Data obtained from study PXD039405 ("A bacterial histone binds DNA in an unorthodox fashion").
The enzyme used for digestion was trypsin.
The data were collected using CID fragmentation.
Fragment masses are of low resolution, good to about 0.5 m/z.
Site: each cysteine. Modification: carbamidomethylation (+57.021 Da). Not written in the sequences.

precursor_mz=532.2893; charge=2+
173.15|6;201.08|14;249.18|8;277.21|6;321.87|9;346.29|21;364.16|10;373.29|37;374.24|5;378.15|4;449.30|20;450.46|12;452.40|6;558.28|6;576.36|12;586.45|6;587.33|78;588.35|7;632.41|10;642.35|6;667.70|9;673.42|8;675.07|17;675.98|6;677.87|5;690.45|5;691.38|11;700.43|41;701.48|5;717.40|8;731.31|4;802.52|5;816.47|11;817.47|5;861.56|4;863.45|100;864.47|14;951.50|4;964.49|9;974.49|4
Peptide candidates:
  VTYIVDPEK [secure]
PTMs: none; Theoretical neutral mass: 1062.5597 Da; Mass error: +4.1 ppm; Backbone bonds with an ion: 6 of 8; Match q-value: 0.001; Neutral mass: 1062.564 Da; Residues whose order the peaks leave open: P7-K9
Peak identities: 173.15 [a2]; 201.08 [b2]; 346.29 [b3-18]; 364.16 [b3]; 373.29 [y3]; 374.24 [y3 isotope]; 449.30 [a4]; 558.28 [b5-18]; 576.36 [b5]; 587.33 [y5]; 588.35 [y5 isotope]; 673.42 [b6-18]; 691.38 [b6]; 700.43 [y6]; 701.48 [y6 isotope]; 863.45 [y7]; 864.47 [y7 isotope]; 964.49 [y8]